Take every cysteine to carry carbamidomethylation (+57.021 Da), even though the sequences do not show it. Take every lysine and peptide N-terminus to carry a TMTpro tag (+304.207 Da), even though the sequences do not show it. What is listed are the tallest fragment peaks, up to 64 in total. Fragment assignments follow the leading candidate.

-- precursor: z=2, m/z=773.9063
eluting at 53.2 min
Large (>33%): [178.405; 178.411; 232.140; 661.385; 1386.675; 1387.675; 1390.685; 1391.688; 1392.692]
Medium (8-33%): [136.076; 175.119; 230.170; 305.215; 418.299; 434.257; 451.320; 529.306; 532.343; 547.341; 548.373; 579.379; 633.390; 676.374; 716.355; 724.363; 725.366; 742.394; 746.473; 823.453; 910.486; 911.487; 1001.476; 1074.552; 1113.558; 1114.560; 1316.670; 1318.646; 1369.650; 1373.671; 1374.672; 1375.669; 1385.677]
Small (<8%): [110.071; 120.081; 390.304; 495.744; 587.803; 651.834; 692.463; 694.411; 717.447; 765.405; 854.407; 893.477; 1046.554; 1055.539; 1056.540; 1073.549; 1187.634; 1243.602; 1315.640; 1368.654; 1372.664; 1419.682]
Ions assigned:
- 175.12: y1+
- 232.14: y2+
- 724.36: y6+
- 1113.56: y9+
- 434.26: b1+
- 547.34: b2+
- 694.41: b3+
- 823.45: b4+
- 910.49: b5+
- 1073.55: b6+
- 1055.54: b6-H2O+
- 120.08: imm. F
- 136.08: imm. Y
- 305.22: intact tag
- 911.49: b5+ isotope
- 1056.54: b6-H2O+ isotope
Interpretation: ELFESYIEGR, probability 90%
PTMs: only the fixed ones
Chemical formula: C64[13C]7H108N14[15N]2O22
Precursor mass error: -1.2 ppm
Bonds covered: 8 of 9
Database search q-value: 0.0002
From protein: Prothrombin (F2, P00735)
Taxon: Bos taurus
Precursor neutral mass: 1545.798 Da

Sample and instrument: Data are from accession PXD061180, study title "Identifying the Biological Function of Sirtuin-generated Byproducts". The sample analysed here came from Homo sapiens. Sample conditions: strain: HCT116; material: cell lysate; extract: soluble fraction after 48-58 °C heat gradient; multiplexed treatments: water control, O-acetyl-ADP-ribose, ADP-ribose, nicotinamide, NAD, AMP (1 mM each). Digestion protease: trypsin. These are HCD spectra acquired on Orbitrap Fusion Lumos.